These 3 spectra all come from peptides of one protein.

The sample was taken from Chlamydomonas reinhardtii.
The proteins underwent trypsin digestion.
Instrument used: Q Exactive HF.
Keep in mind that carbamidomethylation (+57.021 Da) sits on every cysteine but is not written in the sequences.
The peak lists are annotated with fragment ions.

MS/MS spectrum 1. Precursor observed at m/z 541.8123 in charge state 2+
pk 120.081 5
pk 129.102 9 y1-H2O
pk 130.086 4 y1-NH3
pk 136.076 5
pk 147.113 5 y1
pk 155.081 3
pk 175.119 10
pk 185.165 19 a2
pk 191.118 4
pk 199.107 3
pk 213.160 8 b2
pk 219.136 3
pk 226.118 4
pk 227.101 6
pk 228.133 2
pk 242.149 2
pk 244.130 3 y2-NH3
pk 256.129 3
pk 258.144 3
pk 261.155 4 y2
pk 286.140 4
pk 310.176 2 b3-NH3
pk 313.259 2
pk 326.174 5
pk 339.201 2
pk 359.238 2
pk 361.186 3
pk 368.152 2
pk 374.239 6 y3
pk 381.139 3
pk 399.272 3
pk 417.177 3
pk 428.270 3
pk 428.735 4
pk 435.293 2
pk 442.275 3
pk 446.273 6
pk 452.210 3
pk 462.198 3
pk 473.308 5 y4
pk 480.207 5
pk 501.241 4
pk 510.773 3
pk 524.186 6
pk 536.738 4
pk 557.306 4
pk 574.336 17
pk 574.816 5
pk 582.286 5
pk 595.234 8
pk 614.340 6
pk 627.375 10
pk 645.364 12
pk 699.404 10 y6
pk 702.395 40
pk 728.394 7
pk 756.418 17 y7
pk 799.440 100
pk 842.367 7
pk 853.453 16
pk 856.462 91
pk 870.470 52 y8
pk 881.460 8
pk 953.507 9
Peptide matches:
  IVNGPEVLNK: 99%

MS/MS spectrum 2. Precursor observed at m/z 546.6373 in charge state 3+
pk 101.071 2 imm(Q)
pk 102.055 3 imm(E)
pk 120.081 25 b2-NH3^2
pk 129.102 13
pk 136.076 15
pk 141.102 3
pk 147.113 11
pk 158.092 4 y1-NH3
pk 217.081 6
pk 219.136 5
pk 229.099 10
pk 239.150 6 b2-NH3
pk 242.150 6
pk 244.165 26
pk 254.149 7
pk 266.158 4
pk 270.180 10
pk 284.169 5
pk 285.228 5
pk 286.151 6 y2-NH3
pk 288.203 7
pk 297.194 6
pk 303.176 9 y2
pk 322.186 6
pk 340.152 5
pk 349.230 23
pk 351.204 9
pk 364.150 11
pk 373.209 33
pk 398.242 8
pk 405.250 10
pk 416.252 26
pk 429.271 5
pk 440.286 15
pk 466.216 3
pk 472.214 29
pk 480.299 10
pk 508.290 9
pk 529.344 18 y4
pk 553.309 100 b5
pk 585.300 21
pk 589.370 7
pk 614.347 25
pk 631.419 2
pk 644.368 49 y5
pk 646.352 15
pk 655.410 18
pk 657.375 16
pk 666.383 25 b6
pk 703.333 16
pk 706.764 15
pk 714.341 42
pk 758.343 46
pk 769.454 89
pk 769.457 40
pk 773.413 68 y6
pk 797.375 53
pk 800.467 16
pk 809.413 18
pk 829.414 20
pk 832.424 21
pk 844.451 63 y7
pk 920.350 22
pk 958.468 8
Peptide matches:
  VRPAELQAEDLIQR: 99%

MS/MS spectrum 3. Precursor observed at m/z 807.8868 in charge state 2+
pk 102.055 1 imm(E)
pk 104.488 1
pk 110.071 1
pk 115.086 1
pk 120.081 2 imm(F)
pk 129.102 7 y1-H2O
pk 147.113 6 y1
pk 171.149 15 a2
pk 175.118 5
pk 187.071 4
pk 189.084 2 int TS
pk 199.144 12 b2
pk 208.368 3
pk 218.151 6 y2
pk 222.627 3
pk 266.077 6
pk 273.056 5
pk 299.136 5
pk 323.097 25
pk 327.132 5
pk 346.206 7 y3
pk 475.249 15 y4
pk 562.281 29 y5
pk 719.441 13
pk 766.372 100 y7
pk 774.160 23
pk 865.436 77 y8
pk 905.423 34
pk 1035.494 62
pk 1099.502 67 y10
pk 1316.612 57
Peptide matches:
  VVTSESM(ox)VGFSEQAK: 99%

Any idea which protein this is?
Vesicle-fusing ATPase (CHLRE_10g461250v5, A8I175).

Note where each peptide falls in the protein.
VRPAELQAEDLIQR (99-112), IVNGPEVLNK (266-275), VVTSESMVGFSEQAK (546-560).

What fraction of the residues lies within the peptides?
39 of its 719 residues (5%).